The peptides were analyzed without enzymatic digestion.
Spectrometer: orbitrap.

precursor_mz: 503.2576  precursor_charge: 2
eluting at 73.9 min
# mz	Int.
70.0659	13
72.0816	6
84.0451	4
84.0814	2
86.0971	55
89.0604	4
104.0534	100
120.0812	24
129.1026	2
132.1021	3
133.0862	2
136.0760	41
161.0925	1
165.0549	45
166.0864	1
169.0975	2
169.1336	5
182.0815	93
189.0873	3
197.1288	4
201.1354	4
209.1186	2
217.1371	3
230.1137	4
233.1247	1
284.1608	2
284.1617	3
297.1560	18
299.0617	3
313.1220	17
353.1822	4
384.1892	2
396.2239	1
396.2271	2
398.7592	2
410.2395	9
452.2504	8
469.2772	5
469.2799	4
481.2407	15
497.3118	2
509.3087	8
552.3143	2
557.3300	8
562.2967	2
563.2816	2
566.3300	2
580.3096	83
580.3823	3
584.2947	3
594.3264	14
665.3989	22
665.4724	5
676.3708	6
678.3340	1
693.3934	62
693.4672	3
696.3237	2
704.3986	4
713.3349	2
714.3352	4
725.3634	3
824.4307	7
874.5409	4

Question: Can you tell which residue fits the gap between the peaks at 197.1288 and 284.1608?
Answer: Subtraction gives 87.0320, which matches the residue mass of serine (S) (87.0320).

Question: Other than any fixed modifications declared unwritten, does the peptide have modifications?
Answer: No, none.

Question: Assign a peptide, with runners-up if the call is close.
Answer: {"VPSPAQIMY": "very strong, 99%"}

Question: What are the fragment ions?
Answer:
| m/z | ion |
|---|---|
| 70.0659 | imm. P |
| 72.0816 | imm. V |
| 84.0451 | imm. Q-NH3 |
| 86.0971 | imm. L/I |
| 104.0534 | imm. M |
| 136.0760 | imm. Y |
| 169.0975 | internal PA |
| 169.1336 | a2 |
| 182.0815 | y1 |
| 197.1288 | b2 |
| 284.1608 | b3 |
| 297.1560 | internal PAQ |
| 313.1220 | y2 |
| 353.1822 | internal PSPA |
| 384.1892 | internal SPAQ |
| 410.2395 | internal PAQI |
| 452.2504 | b5 |
| 481.2407 | internal PSPAQ |
| 552.3143 | a6 |
| 562.2967 | b6-H2O |
| 563.2816 | b6-NH3 |
| 580.3096 | b6 |
| 594.3264 | internal PSPAQI |
| 665.3989 | a7 |
| 676.3708 | b7-NH3 |
| 693.3934 | b7 |
| 824.4307 | b8 |

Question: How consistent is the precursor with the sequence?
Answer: The m/z calculates to 503.2573, so the error is +0.5 ppm.

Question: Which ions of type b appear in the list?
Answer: b2, b3, b5, b6, b7 and b8.

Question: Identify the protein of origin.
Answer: Protein RCC2 (RCC2, Q9P258), residues 243 to 251.

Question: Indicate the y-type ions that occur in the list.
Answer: y1 and y2.